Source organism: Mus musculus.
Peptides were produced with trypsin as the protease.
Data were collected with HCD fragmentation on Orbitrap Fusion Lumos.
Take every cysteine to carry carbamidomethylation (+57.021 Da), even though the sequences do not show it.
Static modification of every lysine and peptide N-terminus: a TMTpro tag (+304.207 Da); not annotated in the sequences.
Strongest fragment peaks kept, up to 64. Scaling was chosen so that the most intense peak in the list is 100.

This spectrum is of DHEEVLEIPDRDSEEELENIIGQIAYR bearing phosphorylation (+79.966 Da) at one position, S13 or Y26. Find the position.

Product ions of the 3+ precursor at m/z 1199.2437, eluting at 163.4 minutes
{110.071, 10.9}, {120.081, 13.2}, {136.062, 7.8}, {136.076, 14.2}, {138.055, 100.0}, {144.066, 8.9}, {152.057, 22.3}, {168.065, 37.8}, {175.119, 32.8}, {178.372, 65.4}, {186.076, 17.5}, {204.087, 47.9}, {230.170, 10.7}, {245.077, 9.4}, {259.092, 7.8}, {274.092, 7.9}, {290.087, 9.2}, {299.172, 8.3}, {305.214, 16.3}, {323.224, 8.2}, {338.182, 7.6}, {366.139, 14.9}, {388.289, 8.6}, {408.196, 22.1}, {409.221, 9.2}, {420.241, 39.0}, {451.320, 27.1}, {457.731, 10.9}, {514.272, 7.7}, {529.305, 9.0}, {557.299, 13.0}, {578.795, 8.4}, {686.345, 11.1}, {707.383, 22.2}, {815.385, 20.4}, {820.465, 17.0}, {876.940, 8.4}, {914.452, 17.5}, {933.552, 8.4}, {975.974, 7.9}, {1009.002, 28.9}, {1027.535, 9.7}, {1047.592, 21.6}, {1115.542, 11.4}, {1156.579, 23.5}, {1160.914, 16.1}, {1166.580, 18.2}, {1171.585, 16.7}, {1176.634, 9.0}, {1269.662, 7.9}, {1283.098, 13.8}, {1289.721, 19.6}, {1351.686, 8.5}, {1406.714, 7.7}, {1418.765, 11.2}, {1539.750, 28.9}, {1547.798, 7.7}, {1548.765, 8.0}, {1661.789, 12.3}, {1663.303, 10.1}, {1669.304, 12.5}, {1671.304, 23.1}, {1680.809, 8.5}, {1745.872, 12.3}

When tested against y6+ at 707.383, y9+ at 1047.592 and y11+ at 1289.721, the placement at S13 holds and the placement at Y26 does not. The modification lies on S13, hence DHEEVLEIPDRDS[+79.9663]EEELENIIGQIAYR.

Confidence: almost certain
Identified fragments: 110.07 (imm. H); 136.08 (imm. Y); 175.12 (y1+); 259.09 (internal EE); 299.17 (internal IGQ); 305.21 (cleaved tag); 338.18 (y2+); 408.20 (b4++); 409.22 (y3+); 420.24 (b1+); 457.73 (b5++); 514.27 (b6++); 529.31 (a2+); 557.30 (b2+); 578.80 (b7++); 686.35 (b3+); 707.38 (y6+); 815.39 (b4+); 820.47 (y7+); 876.94 (b12++); 914.45 (b5+); 933.55 (y8+); 975.97 (b14-H3PO4++); 1009.00 (y17-H3PO4++); 1027.54 (b6+); 1047.59 (y9+); 1156.58 (b7+); 1166.58 (precursor-H3PO4+++); 1171.59 (y20-H3PO4++); 1176.63 (y10+); 1269.66 (b8+); 1283.10 (b19-H3PO4++); 1289.72 (y11+); 1406.71 (y24-H3PO4++); 1418.77 (y12+); 1539.75 (y26-H3PO4++); 1547.80 (y13+); 1745.87 (y15-H3PO4+)